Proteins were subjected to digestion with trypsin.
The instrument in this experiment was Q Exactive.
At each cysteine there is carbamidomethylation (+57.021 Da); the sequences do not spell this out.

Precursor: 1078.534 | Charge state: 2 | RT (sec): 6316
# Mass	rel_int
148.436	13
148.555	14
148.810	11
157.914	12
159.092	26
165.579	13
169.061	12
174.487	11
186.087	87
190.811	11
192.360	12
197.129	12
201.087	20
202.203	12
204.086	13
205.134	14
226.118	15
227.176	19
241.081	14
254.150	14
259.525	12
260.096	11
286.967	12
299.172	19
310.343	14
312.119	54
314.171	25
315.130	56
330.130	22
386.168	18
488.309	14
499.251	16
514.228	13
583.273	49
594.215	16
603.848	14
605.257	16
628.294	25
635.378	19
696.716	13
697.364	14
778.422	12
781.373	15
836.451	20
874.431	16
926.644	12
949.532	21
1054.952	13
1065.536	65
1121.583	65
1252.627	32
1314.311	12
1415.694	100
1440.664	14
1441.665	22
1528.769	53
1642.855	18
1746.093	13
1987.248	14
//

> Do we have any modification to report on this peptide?
No, there is none to report.

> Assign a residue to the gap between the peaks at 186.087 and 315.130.
Subtraction gives 129.043, which matches the residue mass of glutamate (E) (129.043).

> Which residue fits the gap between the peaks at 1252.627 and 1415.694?
That is a gap of 163.067, so it matches tyrosine (Y) (residue mass 163.063).

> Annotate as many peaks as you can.
488.309 y4, 635.378 y5, 836.451 y7, 949.532 y8, 1121.583 y10, 1252.627 y11, 1415.694 y12, 1528.769 y13, 186.087 b2, 315.130 b3, 386.168 b4, 628.294 b6, 169.061 b2-17, 312.119 int. EAE-18, 314.171 int. AEL, 330.130 int. EAE

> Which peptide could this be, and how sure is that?
GQEAELIYMGDLSNFDLLK (98%)

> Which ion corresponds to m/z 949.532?
m/z 949.532 is labelled y8, which refers to the last 8 residues (LSNFDLLK), charge 1+.